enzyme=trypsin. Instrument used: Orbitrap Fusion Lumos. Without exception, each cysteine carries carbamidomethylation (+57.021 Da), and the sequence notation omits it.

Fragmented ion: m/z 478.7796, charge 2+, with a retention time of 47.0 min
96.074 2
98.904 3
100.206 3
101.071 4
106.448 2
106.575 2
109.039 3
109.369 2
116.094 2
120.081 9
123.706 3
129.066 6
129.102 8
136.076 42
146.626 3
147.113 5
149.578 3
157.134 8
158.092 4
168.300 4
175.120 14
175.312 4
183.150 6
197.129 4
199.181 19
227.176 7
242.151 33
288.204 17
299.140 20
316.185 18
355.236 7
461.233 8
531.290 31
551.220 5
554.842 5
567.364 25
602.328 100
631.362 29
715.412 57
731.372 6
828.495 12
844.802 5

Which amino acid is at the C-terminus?
Arginine, written R.

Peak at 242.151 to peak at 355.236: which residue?
The gap comes to 113.085. The residue that fits is leucine or isoleucine (L/I), residue mass 113.084.

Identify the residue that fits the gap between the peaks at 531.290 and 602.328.
Between the peaks lies a gap of 71.038, matching alanine (A), for which the residue mass is 71.037.

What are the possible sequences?
GALLANEIR
Certainty: firm

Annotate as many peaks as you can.
y1 +R at 175.120, y2 +I at 288.204, y4 +NE at 531.290, y5 +A at 602.328, y6 +L at 715.412, y7 +L at 828.495, b2 +GA at 129.066, b3 +L at 242.151, b4 +L at 355.236, y1-NH3 at 158.092, a2 at 101.071, internal LL-CO at 199.181, internal LL at 227.176

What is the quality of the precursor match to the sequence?
The calculated value is m/z 478.7798, and the resulting error is -0.5 ppm.

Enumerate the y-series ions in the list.
y1, y2, y4, y5, y6 and y7.

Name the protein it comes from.
Eukaryotic translation initiation factor 3 subunit D (PBANKA_1206100, A0A509AN37), residues 429 to 437.

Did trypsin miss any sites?
Missed sites: 0.